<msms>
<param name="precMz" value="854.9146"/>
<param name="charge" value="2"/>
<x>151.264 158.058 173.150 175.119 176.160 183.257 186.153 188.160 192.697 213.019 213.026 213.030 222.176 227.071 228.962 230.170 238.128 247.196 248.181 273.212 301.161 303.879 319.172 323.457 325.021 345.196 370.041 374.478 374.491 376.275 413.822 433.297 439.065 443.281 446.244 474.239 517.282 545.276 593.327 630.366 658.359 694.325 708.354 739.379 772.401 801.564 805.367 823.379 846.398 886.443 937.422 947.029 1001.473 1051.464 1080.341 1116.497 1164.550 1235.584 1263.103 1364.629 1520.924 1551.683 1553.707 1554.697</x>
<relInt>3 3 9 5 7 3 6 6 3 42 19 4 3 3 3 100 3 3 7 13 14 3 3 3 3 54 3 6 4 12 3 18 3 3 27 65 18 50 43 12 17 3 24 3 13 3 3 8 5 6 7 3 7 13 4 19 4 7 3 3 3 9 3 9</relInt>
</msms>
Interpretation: [TMT6plex]-DEALNNDDC[Carbamidomethyl]GK[TMT6plex]
How sure: 99%
Elemental formula: C63[13C]8H115N17[15N]2O27S
Precursor mass error: +0.4 ppm
Precursor neutral mass: 1707.815 Da
Residues whose order the peaks leave open: none
Peak identities: {"y1": 376.275, "y2": 433.297, "y3": 593.327, "y4": 708.354, "y5": 823.379, "y6": 937.422, "y7": 1051.464, "y8": 1164.550, "y9": 1235.584, "y10": 1364.629, "b1": 345.196, "b2": 474.239, "b3": 545.276, "b4": 658.359, "b5": 772.401, "b6": 886.443, "b7": 1001.473, "b8": 1116.497, "y5-H2O": 805.367, "a2": 446.244, "a3": 517.282, "a4": 630.366, "precursor-NH3++": 846.398, "cleaved tag": 230.170}

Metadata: Proteins were cut into peptides with trypsin. The mass spectrometer was Q Exactive HF. Fragment peaks have been charge-reduced to 1+ wherever their charge could be determined.